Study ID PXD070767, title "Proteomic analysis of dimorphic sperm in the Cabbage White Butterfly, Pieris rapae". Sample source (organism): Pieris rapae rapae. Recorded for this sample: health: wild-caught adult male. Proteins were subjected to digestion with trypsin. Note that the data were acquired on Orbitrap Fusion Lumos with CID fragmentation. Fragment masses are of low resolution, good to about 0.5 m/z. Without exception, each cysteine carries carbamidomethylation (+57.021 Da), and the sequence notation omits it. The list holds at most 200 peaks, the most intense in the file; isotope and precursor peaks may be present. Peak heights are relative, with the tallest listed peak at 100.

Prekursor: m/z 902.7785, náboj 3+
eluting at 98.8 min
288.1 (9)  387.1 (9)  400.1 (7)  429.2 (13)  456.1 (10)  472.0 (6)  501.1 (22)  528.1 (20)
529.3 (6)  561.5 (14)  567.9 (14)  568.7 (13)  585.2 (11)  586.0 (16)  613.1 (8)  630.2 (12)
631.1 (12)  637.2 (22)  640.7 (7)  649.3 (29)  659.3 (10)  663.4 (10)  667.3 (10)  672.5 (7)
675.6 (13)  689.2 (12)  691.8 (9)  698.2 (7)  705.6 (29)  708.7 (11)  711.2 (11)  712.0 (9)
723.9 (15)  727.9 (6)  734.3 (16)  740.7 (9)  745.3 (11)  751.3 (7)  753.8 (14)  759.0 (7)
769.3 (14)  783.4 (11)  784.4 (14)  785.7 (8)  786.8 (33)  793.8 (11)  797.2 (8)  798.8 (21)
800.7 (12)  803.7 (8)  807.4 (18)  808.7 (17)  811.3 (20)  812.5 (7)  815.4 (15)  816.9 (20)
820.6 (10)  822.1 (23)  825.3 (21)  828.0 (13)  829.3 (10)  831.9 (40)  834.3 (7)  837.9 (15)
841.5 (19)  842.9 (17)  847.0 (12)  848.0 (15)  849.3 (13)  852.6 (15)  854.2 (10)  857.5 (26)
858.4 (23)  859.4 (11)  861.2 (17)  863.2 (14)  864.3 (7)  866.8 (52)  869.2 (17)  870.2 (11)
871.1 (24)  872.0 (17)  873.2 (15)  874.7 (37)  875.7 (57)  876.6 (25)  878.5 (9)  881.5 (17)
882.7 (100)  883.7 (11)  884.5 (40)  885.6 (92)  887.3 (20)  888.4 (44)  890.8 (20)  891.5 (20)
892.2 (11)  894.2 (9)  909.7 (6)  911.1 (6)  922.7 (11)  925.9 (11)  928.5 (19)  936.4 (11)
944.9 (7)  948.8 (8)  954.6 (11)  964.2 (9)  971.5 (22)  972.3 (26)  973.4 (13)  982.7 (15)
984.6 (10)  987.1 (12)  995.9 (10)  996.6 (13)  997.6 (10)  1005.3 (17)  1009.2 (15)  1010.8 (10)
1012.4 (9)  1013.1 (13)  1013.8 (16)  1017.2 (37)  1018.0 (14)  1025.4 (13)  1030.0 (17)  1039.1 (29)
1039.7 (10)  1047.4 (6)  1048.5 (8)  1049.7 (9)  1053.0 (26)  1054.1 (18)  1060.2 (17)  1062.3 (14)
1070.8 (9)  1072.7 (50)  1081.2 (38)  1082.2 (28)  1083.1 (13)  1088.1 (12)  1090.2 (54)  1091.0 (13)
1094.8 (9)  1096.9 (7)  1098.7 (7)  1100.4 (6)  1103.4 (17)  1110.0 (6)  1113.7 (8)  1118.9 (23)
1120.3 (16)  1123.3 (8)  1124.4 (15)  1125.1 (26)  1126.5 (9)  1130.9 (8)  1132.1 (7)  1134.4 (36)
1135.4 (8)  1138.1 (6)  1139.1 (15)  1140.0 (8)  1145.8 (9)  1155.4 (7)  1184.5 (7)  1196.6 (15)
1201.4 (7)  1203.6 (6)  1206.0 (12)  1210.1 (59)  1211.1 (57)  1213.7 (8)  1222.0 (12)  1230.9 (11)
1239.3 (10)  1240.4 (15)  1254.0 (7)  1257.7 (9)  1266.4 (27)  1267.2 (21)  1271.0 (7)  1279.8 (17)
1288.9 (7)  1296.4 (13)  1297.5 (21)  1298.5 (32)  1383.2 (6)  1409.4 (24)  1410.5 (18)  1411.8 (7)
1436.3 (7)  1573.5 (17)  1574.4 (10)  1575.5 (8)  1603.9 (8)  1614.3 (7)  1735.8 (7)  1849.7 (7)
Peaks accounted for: y(2) +IR 288.1, y(3) +V 387.1, y(4) +N 501.1, y(5) +E 630.2, y(7) +NL 857.5, y(8) +N 971.5, y(9) +Y 1134.4, y(10) +Y 1297.5, y(17)(2+) 1013.1, y(19)(2+) +GP 1090.2, b(5) 528.1, b(6) +G 585.2, b(8) +PE 811.3, b(11) +ELA 1124.4, b(13) +GD 1296.4, b(14) +I 1409.4, b(15)(2+) +Y 786.8, b(16) +Y 1735.8, b(17) +N 1849.7, b(19)(2+) +NL 1039.1, b(20)(2+) +E 1103.4, b(22)(2+) +NV 1210.1, b(4) or y(7)(2+) 429.2, y(9) iso1 1135.4
Hits:
- VEAEVGPEELAGDIYYNNLENVIR [0.99]
Modifications: none
Bonds covered: 14 of 23
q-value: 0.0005
Order taken from the database: V1-V5, E9-A11, G12-D13, N18-L19, I23-R24